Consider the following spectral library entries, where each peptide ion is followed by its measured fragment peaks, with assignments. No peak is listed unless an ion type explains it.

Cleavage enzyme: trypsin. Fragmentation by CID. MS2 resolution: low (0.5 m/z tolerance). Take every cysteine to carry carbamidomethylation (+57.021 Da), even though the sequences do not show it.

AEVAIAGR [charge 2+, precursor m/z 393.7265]
173.10 12 a2
175.12 7 y1
201.04 39 b2
215.13 2 y2-17
232.19 11 y2
300.20 30 b3
303.22 32 y3
416.30 47 y4
456.31 4 a5
466.24 4 b5-18
484.28 26 b5
487.30 86 y5
555.29 12 b6
586.35 100 y6
587.24 4 y6+i
697.37 2 y7-18
Estimated confidence: 0.99

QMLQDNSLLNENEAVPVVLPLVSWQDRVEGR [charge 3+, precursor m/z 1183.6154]
567.07 4 y9^2
721.72 25 y12^2
778.27 18 y13^2
827.86 7 y14^2
925.94 100 y16^2
975.36 6 y17^2
1010.91 11 y18^2
1027.62 3 y8-18
1043.62 2 b9
1197.03 3 y21^2
1254.02 24 y22^2
1269.79 2 b11-17
1270.72 2 b11-17+i
1310.54 19 y23^2
1366.79 3 y24^2
1410.68 7 y25^2
1525.06 6 y27^2
1529.99 2 b13
1645.84 3 y29^2
1681.91 2 b15-18
1682.87 7 b15-17
1684.00 5 b15-17+i
1699.97 9 b15
1701.09 6 b15+i
Estimated confidence: 0.99

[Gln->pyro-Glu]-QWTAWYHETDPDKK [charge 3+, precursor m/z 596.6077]
244.23 4 y4^2
270.21 3 a2
275.27 13 y2
280.21 2 b2-18
298.30 5 b2
381.20 10 b3-18
399.26 14 b3
452.29 15 b4-18
470.29 9 b4
656.38 7 b5
657.30 3 b5+i
660.07 100 y10^2
695.60 61 y11^2
746.16 40 y12^2
821.37 49 b13^2
832.46 9 y7
1301.52 3 b10
Estimated confidence: 0.99